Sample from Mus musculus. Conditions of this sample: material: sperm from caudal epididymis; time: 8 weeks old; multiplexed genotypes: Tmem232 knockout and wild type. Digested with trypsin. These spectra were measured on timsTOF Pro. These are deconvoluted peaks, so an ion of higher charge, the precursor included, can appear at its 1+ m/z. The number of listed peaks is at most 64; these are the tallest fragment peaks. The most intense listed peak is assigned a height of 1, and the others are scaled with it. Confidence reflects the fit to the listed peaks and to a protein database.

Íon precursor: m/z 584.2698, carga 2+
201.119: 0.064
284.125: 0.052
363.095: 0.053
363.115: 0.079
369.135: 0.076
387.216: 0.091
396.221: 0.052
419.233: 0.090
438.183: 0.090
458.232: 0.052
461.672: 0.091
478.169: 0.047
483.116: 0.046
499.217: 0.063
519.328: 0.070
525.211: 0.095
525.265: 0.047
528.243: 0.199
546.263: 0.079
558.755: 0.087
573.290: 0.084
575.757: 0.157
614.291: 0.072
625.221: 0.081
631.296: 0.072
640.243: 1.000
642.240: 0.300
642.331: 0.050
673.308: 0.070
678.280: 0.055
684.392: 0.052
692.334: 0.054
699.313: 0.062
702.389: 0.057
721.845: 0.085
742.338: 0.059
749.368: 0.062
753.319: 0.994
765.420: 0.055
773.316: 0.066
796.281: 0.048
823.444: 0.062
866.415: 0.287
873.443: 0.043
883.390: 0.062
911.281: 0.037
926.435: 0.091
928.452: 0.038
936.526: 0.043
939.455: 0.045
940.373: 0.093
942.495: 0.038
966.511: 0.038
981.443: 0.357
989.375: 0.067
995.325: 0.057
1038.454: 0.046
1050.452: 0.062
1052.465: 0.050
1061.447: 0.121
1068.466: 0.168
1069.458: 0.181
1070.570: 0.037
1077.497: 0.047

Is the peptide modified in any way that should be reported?
Yes. What should be reported: carbamidomethylation on C8.

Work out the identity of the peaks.
438.183 = y3 +C(cam)MK; 525.211 = y4 +S; 640.243 = y5 +D; 753.319 = y6 +I; 866.415 = y7 +L; 981.443 = y8 +D; 1068.466 = y9 +S; 1050.452 = y9-H2O; 284.125 = b3-H2O; 575.757 = prec-NH3^2; 363.095 = internal-DSC(cam)

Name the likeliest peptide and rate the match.
VSDLIDSC(cam)MK
Match probability: 0.99

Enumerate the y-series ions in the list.
y3, y4, y5, y6, y7, y8 and y9.

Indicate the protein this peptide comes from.
A-kinase anchor protein 4 (Akap4, Q60662), residues 378 to 387; number of other genes with the same peptide: 1.

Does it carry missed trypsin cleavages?
None.

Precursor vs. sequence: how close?
The calculated m/z comes out at 584.2728, for an error of -5.2 ppm.